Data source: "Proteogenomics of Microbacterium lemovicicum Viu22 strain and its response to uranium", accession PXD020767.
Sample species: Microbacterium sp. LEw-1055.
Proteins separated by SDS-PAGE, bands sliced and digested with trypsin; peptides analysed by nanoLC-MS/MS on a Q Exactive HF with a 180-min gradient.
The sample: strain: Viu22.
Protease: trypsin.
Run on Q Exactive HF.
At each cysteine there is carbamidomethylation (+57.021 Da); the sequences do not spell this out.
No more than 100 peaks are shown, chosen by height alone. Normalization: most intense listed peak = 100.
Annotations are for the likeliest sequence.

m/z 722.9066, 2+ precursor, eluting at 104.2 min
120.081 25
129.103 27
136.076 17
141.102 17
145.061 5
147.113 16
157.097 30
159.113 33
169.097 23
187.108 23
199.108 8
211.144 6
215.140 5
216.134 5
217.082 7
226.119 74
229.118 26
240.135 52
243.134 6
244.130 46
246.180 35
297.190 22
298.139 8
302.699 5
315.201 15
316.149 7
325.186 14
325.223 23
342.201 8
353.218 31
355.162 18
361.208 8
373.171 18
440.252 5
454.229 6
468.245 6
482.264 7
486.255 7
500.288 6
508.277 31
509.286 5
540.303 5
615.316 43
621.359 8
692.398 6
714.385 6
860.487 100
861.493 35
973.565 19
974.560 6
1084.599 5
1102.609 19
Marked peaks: 120.081 = F immonium, 129.103 = a2, 141.102 = internal PA-CO, 145.061 = internal GS, 147.113 = y1, 157.097 = b2, 159.113 = internal SV-CO, 169.097 = internal PA, 187.108 = internal SV, 211.144 = internal LP, 215.140 = internal EL-CO, 216.134 = a3, 226.119 = b3-H2O, 229.118 = internal VE, 240.135 = internal PAA, 243.134 = internal EL, 244.130 = b3, 246.180 = y2, 298.139 = internal SVE-H2O, 316.149 = internal SVE, 325.186 = b4-H2O, 342.201 = internal VEL, 353.218 = internal LPAA, 361.208 = y3, 373.171 = internal GSVE, 454.229 = b5-H2O, 500.288 = internal PAAIF, 508.277 = y4, 615.316 = internal PAAIFD, 621.359 = y5, 692.398 = y6, 714.385 = precursor-NH3²⁺, 860.487 = y8, 861.493 = y8 isotope, 973.565 = y9, 974.560 = y9 isotope, 1084.599 = b11, 1102.609 = y10
Peptide candidates:
1. VGSVELPAAIFDVK [high, 99%]
Theoretical neutral mass: 1443.7973 Da
Mass error: +0.9 ppm
Matched intensity: 85%
Cleavages seen: 11 of 13
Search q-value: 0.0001
Precursor neutral mass: 1443.799 Da